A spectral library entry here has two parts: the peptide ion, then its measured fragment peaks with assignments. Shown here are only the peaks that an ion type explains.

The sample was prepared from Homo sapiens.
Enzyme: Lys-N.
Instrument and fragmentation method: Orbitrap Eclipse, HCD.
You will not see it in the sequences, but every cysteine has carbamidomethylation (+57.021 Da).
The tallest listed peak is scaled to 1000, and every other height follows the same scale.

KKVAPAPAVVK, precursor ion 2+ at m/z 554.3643
129.102 , 1000 "y1-18"
147.113 , 142 "y1"
246.181 , 114 "y2"
257.198 , 124 "b2"
356.261 , 102 "b3"
513.338 , 266 "y5"
681.429 , 498 "y7"
752.462 , 315 "y8"
851.530 , 481 "y9"
862.549 , 118 "b9"
979.642 , 154 "y10"
Conf.: 99%